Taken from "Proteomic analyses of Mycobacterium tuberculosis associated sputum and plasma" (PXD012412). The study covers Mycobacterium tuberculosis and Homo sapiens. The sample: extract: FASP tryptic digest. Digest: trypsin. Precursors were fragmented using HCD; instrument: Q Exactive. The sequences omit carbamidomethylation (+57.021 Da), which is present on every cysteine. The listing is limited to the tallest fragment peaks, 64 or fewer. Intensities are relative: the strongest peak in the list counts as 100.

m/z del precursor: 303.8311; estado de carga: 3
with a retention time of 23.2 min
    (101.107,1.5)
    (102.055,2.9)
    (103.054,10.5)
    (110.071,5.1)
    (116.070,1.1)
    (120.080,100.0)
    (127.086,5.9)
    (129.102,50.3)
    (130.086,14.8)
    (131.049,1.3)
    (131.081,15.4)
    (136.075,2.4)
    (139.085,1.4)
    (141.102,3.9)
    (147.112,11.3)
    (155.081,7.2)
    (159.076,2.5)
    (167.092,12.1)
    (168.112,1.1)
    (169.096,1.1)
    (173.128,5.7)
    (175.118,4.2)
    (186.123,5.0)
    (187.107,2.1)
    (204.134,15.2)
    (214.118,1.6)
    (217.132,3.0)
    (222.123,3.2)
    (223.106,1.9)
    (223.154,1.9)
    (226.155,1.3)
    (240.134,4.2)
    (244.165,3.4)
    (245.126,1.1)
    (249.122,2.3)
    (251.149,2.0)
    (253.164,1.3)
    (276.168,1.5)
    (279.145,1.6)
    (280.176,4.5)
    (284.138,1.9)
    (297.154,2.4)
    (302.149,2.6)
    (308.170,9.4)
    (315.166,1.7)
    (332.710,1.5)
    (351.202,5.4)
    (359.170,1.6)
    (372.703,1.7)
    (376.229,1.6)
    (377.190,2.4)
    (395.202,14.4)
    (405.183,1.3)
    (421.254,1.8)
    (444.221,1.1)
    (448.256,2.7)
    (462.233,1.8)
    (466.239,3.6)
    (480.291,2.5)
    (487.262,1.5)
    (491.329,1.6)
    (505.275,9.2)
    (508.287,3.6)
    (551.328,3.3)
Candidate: FEKGPFGK, probability 0.99
PTMs: none | Formula: C44H64N10O11 | Error: -4.5 ppm | Bond coverage: 5 of 7 | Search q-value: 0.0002 | Protein: Integrin beta-2 (ITGB2, P05107)
Assignments: 120.080 = imm(F) | 129.102 = y(1)-H2O | 204.134 = y(2) | 130.086 = y(1)-NH3 | 147.112 = y(1) | 505.275 = y(5) | 155.081 = internal-GP | 127.086 = internal-GP-CO | 351.202 = y(3) | 186.123 = y(2)-H2O | 217.132 = internal-PF-CO | 102.055 = imm(E) | 448.256 = y(4) | 302.149 = internal-GPF | 297.154 = internal-EKG-H2O | 249.122 = a(2) | 187.107 = y(2)-NH3 | 223.106 = b(4)-NH3++ | 462.233 = b(4) | 315.166 = internal-EKG | 372.703 = y(7)-H2O++ | 359.170 = internal-GPFG | 101.107 = imm(K) | 245.126 = internal-PF | 444.221 = b(4)-H2O | 169.096 = y(5)+++